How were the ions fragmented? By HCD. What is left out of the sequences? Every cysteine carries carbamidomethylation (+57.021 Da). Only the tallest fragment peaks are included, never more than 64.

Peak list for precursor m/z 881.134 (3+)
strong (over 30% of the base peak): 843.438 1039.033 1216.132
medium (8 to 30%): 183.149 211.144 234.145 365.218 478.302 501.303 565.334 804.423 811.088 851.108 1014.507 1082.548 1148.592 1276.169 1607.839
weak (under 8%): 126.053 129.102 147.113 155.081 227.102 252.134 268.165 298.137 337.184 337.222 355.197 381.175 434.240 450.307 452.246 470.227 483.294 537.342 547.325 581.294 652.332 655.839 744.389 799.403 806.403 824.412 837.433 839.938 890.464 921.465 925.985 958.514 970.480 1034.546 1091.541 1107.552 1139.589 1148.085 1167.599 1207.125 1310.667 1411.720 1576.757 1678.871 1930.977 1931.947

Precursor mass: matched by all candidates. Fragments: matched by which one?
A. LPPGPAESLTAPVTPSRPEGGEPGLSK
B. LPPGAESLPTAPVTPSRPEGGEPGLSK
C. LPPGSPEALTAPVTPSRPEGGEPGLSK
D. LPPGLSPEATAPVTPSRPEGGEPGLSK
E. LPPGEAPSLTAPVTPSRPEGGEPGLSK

D. Matched b and y ions stand at 19 for A, 21 for B, 20 for C, 24 for D and 20 for E.

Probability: 99%
Assigned peaks: 129.102 -> y1-18, 147.113 -> y1, 155.081 -> internal PG, 183.149 -> a2, 211.144 -> b2, 227.102 -> internal PE, 234.145 -> y2, 252.134 -> internal PPG, 268.165 -> internal PGL, 298.137 -> internal PEA, 337.222 -> a4, 355.197 -> internal PGLS, 365.218 -> b4, 450.307 -> a5, 470.227 -> internal PEATA, 478.302 -> b5, 483.294 -> y5-18, 501.303 -> y5, 537.342 -> a6, 547.325 -> b6-18, 565.334 -> b6, 581.294 -> internal PGLSPE, 655.839 -> y13^2+, 744.389 -> y8, 804.423 -> y16^2+, 811.088 -> y25^3+, 839.938 -> y17^2+, 843.438 -> y26^3+, 890.464 -> y18^2+, 925.985 -> y19^2+, 970.480 -> y10, 1034.546 -> b11, 1039.033 -> y21^2+, 1082.548 -> y22^2+, 1148.085 -> b24^2+, 1167.599 -> y24^2+, 1207.125 -> y25-18^2+, 1216.132 -> y25^2+, 1310.667 -> y13, 1411.720 -> y14, 1607.839 -> y16, 1678.871 -> y17